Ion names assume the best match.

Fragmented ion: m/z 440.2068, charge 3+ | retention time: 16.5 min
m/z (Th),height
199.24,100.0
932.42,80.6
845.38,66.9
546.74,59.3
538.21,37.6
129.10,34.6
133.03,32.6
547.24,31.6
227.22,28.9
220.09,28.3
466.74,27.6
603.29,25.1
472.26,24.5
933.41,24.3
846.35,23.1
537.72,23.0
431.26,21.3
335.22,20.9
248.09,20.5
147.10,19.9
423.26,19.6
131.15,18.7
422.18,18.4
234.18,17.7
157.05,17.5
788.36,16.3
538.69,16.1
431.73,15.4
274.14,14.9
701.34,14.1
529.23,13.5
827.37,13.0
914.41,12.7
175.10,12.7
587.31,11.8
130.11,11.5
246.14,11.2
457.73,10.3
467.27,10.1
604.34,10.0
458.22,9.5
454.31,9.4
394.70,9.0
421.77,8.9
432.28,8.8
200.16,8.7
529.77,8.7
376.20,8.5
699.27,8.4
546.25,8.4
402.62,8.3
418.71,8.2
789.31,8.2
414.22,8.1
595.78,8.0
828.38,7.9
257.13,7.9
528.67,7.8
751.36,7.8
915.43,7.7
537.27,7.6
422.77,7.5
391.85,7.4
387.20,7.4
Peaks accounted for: 147.10 is y1 +K | 234.18 is y2 +S | 335.22 is y3 +T | 472.26 is y4 +H | 587.31 is y5 +D | 701.34 is y6 +N | 788.36 is y7 +S | 394.70 is y7++ | 845.38 is y8 +G | 423.26 is y8++ | 932.42 is y9 +S | 466.74 is y9++ | 546.74 is y10++ +C[+57.0215] | 603.29 is y11++ +L | 227.22 is b2 +IL | 387.20 is b3 +C[+57.0215] | 129.10 is y1-H2O | 199.24 is a2 | 789.31 is y7 M+1 | 846.35 is y8 M+1 | 933.41 is y9 M+1
Putative peptide: ILC[+57.0215]SGSNDHTSK (99%)
Molecular formula: C52H87N17O21S
Specificity: one end was not made by the enzyme
Order taken from the database: none

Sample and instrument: Sampled organism(s): Homo sapiens. Proteolysis was carried out with trypsin. Instrument used: Orbitrap Fusion Lumos. Fragmentation used: HCD. The fragment scans are low resolution (about ±0.5 m/z).